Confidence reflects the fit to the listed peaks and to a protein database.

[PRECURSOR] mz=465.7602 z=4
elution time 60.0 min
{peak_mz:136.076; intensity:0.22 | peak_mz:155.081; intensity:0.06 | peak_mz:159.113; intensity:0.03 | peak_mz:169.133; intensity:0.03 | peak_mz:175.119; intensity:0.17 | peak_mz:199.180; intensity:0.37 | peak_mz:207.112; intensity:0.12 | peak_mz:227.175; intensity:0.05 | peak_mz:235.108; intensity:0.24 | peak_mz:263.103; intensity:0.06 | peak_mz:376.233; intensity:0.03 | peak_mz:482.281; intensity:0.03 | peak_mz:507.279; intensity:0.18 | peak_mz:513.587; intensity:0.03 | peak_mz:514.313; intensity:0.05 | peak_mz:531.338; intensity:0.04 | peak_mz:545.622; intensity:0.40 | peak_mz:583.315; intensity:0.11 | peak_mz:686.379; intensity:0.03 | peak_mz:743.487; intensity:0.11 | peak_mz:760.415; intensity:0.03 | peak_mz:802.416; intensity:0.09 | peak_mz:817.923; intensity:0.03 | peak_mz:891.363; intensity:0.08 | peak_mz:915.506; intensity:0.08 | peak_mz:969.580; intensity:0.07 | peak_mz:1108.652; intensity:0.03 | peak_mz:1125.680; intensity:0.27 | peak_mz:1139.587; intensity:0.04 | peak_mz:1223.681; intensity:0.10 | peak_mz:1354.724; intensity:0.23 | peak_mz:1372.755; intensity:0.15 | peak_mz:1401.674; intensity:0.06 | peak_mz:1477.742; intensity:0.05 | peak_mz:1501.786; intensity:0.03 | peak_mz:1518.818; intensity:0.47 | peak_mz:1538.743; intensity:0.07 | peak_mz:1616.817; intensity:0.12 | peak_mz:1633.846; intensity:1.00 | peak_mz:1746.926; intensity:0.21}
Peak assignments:
y1 +R: 175.12
y4 +SLR: 531.34
y6 +VL: 743.49
y8 +PE: 969.58
y9 +R: 1125.68
y11^2 +MD: 686.38
y12 +F: 1518.82
y13 +D: 1633.85
y14 +I: 1746.93
b2 +LI: 227.18
y4-NH3: 514.31
y9-NH3: 1108.65
y10-NH3: 1223.68
y11-NH3: 1354.72
y12-NH3: 1501.79
y13-NH3: 1616.82
a2: 199.18
int. DF-CO: 235.11
int. DF: 263.10
Match: LIDFMDRPEVLSLRR (prob. 0.99)
Modified residues: none | Error: +1.6 ppm | Matched intensity: 65% | Bond coverage: 9 of 14 | Observed mass: 1859.012 Da | Stretches of unproven order: M5-D6, P8-E9, V10-L11, S12-R14

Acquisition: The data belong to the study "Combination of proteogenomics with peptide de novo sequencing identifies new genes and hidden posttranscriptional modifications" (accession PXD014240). Material from Sordaria macrospora was analysed. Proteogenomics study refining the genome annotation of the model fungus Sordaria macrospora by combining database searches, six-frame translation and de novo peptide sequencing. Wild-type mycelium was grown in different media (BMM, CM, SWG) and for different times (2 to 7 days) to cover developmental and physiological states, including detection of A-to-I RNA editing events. Conditions of this sample: strain: R19027 (wild type); genotype: wild type; genome: PRJNA391581; material: mycelium; time: 7 days; medium: BMM liquid medium; method: trypsin digestion, pH 8. Proteins were subjected to digestion with trypsin.